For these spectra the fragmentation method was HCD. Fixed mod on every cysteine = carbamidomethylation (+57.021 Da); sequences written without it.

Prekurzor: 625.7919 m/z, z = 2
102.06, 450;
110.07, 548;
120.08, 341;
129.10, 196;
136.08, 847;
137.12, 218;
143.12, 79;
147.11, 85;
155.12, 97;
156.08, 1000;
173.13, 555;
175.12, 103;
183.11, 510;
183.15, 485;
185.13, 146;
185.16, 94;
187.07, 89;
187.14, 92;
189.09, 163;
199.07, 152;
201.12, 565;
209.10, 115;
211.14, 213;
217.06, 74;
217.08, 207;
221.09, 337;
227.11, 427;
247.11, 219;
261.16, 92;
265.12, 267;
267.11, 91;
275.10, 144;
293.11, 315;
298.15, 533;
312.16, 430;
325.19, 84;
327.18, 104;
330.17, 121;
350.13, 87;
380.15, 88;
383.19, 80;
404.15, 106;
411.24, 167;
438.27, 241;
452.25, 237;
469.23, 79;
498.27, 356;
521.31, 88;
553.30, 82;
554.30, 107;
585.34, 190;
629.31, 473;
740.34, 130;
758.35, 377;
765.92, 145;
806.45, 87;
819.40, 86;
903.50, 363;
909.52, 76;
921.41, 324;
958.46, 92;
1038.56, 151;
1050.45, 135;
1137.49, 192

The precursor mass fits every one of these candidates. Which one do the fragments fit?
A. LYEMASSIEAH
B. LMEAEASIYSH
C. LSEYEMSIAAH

C

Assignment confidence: 99%
Interpreted peaks: 156.08 y1 | 136.08 immonium Y | 201.12 b2 | 173.13 a2 | 110.07 immonium H | 298.15 y3 | 183.11 b2-H2O | 629.31 y6 | 102.06 immonium E | 312.16 b3-H2O | 227.11 y2 | 758.35 y7 | 498.27 y5 | 921.41 y8 | 293.11 internal-EY | 265.12 internal-EY-CO | 217.08 internal-SE | 1137.49 y10 | 411.24 y4 | 189.09 internal-SE-CO | 199.07 internal-SE-H2O | 185.13 internal-IA | 275.10 internal-EY-H2O | 1050.45 y9 | 740.34 y7-H2O | 330.17 b3 | 209.10 y2-H2O | 380.15 internal-SEY